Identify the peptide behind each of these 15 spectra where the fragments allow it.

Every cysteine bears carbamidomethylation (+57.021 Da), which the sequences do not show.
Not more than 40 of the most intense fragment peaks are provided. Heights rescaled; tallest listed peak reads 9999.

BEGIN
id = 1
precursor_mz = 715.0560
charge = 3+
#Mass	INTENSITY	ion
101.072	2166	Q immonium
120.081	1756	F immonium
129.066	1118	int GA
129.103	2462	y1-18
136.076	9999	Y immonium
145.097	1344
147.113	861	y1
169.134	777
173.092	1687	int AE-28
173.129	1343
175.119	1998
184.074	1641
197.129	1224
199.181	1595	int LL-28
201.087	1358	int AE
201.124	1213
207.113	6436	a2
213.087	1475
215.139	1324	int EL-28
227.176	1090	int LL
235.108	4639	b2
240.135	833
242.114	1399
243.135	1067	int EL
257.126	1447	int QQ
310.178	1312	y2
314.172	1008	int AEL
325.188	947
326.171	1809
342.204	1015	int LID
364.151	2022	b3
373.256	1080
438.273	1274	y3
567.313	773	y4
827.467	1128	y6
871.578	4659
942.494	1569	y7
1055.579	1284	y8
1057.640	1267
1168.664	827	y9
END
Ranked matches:
* YAELLGAQQLIDLFEKYK at M+1 - 98%

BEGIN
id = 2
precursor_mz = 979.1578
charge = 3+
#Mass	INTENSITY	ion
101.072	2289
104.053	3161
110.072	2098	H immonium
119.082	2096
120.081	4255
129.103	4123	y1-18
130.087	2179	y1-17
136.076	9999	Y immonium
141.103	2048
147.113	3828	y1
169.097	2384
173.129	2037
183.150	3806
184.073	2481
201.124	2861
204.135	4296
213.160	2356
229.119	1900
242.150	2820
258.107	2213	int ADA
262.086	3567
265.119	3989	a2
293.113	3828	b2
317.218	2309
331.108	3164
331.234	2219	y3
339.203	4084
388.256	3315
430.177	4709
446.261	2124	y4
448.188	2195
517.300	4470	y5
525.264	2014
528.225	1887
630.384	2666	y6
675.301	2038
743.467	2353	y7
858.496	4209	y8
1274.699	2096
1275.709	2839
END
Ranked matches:
* YESYGWHIVTVLDGDNNLDLIADAIK at M+1 - 80%
* none of these - 20%

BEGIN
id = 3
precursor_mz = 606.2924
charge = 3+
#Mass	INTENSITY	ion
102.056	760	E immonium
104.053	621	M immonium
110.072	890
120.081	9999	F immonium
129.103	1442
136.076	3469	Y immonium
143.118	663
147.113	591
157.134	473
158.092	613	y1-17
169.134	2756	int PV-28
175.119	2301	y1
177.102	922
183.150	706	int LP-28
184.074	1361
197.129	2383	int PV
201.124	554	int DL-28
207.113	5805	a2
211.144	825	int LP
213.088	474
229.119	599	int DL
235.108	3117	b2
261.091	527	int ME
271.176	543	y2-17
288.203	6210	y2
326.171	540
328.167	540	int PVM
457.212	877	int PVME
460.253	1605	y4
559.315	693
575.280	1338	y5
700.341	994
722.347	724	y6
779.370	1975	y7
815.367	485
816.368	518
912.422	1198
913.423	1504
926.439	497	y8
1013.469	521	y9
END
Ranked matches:
* AYLPVMESFGFN[+0.9840]GDLR - 99%

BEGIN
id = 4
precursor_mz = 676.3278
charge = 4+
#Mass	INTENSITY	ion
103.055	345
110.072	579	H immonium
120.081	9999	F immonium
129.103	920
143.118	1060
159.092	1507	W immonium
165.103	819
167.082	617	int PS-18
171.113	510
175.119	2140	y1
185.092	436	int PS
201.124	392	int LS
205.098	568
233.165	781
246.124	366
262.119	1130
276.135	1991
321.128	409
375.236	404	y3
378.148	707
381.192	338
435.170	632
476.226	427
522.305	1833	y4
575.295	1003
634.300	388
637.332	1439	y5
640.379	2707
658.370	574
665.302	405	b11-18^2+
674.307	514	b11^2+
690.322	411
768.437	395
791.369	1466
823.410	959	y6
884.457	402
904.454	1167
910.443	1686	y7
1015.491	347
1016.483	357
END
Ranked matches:
* KIEYHTDETETPSFLSWDFSLR at M+1 - 90%

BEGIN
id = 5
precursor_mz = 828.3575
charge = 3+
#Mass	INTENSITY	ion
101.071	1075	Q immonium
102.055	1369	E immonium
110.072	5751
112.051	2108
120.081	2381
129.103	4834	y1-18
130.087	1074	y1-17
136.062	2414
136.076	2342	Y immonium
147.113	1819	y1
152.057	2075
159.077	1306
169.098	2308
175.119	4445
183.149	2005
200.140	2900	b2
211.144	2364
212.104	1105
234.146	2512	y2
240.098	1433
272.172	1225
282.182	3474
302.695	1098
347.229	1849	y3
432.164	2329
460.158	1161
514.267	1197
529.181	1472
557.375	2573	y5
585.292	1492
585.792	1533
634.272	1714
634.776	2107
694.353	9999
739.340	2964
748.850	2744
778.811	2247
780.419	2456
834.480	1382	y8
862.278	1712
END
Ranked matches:
* KAT[+79.9663]VGQNNGS[+79.9663]EDGETGGYPIISK at M+1 - 30%
* KAT[+79.9663]VGQNNGSEDGET[+79.9663]GGYPIISK at M+1 - 30%
* KATVGQNNGS[+79.9663]EDGET[+79.9663]GGYPIISK at M+1 - 25%
* none of these - 15%
Too few site-determining ions to place the modification firmly.

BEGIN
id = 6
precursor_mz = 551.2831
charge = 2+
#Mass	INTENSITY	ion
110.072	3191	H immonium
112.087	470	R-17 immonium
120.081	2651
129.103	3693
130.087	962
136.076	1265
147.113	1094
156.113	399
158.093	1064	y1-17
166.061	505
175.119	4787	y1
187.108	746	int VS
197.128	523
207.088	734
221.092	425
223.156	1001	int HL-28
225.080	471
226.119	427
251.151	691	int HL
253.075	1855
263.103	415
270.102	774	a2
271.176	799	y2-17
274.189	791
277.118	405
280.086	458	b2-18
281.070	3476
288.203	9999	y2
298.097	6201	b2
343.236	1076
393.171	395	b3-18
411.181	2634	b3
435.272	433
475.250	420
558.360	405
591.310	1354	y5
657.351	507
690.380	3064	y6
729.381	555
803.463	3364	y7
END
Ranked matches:
* CHLVSTDLR at M+1 - 99%

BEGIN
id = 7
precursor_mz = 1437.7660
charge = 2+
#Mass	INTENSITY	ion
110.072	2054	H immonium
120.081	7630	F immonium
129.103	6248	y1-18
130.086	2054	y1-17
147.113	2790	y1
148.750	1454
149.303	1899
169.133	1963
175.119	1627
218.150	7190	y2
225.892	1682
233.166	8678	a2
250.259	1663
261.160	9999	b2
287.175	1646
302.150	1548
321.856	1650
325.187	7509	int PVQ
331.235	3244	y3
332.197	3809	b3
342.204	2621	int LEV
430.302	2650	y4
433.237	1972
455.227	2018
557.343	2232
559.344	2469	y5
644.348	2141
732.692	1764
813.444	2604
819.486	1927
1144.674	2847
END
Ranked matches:
* LFATAGTADFLQEHDIPVQFLEVLAK at M+1 - 75%
* LFATAGTADFLQEHDIPVQ[+0.9840]FLEVLAK - 10%
A deamidated peptide is hard to tell from a heavier isotope of the unmodified one.

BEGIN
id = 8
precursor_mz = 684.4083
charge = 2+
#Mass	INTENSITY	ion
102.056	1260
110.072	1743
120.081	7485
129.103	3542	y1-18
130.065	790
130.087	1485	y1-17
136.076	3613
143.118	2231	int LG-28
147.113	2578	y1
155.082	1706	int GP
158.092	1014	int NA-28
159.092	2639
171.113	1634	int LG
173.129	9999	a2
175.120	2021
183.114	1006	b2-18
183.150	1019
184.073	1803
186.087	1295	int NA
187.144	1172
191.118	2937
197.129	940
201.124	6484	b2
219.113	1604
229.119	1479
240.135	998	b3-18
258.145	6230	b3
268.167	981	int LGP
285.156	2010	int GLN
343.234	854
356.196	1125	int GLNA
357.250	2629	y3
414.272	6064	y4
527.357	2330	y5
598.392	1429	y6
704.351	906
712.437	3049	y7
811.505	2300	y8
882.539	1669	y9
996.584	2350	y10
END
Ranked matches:
* SLGLNAVNALGPLK at M+1 - 99%

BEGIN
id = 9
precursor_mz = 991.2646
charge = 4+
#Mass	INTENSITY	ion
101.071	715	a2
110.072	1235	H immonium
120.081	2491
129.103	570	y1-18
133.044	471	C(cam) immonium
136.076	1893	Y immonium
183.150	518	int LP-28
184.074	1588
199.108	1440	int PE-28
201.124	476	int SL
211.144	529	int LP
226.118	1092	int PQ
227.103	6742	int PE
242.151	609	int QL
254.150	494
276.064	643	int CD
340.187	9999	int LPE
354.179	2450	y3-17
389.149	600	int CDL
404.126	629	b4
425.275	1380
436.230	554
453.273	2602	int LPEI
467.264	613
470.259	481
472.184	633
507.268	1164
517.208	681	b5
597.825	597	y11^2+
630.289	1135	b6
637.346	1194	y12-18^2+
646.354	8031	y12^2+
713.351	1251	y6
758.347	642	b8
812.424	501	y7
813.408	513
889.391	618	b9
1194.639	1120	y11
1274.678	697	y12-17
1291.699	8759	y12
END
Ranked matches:
* GACDLLGAMAYLDPQQLAQSLPEIIPPLTAVLNDSHK at M+2 - 85%
* none of these - 15%

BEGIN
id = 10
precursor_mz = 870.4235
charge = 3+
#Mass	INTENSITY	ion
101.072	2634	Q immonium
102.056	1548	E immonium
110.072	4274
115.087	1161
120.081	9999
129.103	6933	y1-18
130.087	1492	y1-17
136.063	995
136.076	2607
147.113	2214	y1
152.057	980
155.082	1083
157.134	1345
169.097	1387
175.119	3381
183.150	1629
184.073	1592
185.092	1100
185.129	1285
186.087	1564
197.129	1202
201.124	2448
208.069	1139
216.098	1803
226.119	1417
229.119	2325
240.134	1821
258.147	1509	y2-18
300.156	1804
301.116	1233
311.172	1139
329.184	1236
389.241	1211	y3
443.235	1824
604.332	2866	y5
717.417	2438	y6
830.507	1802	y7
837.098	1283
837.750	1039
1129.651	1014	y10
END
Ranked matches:
* NNQGVS[+79.9663]DSALDGQLDALILSQLEK at M+1 - 50%
* NNQGVSDS[+79.9663]ALDGQLDALILSQLEK at M+1 - 40%
* none of these - 10%
Too few site-determining ions to place the modification firmly.

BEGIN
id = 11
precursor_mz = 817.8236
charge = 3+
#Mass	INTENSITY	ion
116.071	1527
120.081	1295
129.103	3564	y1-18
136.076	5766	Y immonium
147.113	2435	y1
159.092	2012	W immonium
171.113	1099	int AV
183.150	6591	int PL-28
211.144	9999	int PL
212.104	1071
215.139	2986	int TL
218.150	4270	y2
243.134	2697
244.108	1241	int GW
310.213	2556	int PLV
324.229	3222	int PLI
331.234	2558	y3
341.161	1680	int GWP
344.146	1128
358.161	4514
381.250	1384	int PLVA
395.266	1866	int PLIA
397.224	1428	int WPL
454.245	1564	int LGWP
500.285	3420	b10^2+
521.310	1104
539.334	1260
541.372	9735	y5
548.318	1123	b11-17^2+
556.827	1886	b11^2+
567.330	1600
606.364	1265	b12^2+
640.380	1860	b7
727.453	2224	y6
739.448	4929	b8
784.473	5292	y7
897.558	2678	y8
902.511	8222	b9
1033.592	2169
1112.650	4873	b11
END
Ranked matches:
* KLAGQAAVYPLVAGTLLGWPLIAK at M+1 - 99%

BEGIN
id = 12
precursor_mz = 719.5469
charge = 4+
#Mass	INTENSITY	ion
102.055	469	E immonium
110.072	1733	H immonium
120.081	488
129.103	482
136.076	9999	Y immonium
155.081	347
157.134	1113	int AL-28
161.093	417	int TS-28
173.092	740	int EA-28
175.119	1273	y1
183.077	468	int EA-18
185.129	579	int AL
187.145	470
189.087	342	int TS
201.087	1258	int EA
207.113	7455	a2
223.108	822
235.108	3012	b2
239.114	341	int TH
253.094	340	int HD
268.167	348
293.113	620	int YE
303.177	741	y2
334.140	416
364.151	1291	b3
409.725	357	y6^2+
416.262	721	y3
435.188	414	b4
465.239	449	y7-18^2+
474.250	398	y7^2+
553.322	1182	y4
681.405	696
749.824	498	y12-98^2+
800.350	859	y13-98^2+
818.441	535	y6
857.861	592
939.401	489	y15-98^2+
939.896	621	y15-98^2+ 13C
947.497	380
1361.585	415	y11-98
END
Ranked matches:
* AYEALTSYYDTHDS[+79.9663]DDEHQHLQR at M+1 - 98%

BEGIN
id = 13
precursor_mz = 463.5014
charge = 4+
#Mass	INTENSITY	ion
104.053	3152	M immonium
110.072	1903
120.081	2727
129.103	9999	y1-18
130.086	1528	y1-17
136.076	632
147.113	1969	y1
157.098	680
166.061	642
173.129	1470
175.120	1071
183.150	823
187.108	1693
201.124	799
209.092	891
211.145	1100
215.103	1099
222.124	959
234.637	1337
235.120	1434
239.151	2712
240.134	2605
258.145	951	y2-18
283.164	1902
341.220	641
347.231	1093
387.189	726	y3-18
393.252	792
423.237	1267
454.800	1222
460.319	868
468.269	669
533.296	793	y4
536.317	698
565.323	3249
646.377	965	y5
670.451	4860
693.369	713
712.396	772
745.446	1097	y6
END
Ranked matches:
* MNKPTTTMTVVLKEEK at M+1 - 85%
* none of these - 15%

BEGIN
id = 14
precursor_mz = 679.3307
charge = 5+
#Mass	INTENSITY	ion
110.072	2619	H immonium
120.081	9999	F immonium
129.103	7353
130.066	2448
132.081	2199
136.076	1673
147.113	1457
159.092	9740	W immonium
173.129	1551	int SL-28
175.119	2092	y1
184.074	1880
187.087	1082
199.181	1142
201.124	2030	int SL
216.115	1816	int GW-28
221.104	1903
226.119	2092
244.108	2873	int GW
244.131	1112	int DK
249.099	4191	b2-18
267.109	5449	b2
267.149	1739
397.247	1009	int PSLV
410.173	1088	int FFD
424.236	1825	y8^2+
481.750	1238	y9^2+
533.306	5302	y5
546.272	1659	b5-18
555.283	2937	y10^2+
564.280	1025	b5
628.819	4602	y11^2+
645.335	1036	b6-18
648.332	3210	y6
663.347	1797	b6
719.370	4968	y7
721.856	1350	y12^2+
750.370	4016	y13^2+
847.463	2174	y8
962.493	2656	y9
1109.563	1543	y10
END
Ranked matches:
* EHPSLVWTVKEDDENLGWFFDKADGSITR at M+1 - 80%
* EHPSLVWTVKEDDEN[+0.9840]LGWFFDKADGSITR - 10%
A deamidated peptide is hard to tell from a heavier isotope of the unmodified one.

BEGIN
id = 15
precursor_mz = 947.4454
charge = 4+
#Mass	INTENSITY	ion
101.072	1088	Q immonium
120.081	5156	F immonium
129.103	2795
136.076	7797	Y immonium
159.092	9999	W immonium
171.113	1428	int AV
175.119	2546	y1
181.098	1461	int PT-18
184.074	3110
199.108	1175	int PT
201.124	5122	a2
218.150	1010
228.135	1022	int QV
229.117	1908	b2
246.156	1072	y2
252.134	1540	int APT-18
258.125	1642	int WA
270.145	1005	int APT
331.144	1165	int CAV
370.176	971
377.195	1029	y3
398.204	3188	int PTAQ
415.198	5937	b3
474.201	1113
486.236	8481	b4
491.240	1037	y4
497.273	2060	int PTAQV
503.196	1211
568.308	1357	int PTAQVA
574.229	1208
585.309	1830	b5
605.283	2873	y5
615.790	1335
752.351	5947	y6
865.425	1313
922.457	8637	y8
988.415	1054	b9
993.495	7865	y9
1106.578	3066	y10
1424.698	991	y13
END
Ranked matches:
* DIWAVGDCAVAGYAPTAQVASQEGNFLAGLFNNMAR at M+2 - 30%
* DIWAVGDCAVAGYAPTAQVASQEGN[+0.9840]FLAGLFNNMAR at M+1 - 25%
* DIWAVGDCAVAGYAPTAQ[+0.9840]VASQEGNFLAGLFNNMAR at M+1 - 15%
* DIWAVGDCAVAGYAPTAQVASQ[+0.9840]EGNFLAGLFNNMAR at M+1 - 15%
A deamidated peptide is hard to tell from a heavier isotope of the unmodified one.

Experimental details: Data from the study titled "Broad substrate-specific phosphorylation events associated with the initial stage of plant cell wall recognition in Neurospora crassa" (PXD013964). Organism of origin: Neurospora crassa. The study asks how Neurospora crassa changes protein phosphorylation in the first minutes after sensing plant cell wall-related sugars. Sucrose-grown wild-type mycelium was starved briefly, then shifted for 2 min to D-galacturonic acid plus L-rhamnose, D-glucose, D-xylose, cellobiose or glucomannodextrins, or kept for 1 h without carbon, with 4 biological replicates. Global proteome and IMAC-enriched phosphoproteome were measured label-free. Proteins were proteolysed with trypsin. Mass spectrometer: Q Exactive.